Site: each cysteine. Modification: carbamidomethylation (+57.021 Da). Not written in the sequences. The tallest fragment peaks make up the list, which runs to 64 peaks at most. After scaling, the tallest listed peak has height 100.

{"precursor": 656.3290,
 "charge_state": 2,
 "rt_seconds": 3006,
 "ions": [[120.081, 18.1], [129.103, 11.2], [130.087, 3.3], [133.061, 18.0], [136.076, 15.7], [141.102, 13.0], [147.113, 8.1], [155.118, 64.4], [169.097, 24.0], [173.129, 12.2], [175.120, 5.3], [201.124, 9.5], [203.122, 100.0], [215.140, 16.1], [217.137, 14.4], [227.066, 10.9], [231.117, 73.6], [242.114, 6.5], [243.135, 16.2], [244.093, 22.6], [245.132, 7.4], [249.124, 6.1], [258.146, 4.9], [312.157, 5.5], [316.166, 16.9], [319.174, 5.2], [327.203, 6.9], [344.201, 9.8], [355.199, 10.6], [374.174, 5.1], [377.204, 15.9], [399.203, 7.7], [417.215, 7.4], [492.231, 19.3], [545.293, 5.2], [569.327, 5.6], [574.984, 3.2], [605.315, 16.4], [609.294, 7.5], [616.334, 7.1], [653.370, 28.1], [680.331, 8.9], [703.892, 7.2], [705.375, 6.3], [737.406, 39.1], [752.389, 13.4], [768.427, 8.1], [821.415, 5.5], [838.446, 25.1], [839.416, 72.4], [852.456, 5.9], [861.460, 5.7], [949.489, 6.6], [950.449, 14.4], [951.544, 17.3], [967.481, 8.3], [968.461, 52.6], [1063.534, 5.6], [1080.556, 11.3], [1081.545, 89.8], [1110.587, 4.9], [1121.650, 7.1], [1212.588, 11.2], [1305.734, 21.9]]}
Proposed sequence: VMLESFIDTQ[+0.9840]K
Assignment confidence: very high
Chemical formula: C58H94N12O20S
Explained intensity: 54%
Organism: Homo sapiens
Precursor neutral mass: 1310.643 Da
Order not fixed by the main ion series: T9-Q10
Peak labels:
* 120.08 = imm(F)
* 129.10 = y(1)-H2O
* 130.09 = y(1)-NH3
* 147.11 = y(1)
* 203.12 = a(2)
* 215.14 = int LE-CO
* 217.14 = int ML-CO
* 231.12 = b(2)
* 243.14 = int LE
* 245.13 = int ML
* 258.15 = y(2)-H2O
* 344.20 = b(3)
* 374.17 = int MLE
* 377.20 = y(3)
* 492.23 = y(4)
* 605.32 = y(5)
* 752.39 = y(6)
* 839.42 = y(7)
* 950.45 = y(8)-H2O
* 968.46 = y(8)
* 1063.53 = y(9)-H2O
* 1081.55 = y(9)
* 1212.59 = y(10)

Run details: Sample from Homo sapiens. The protease used was trypsin. Spectra were acquired by HCD fragmentation.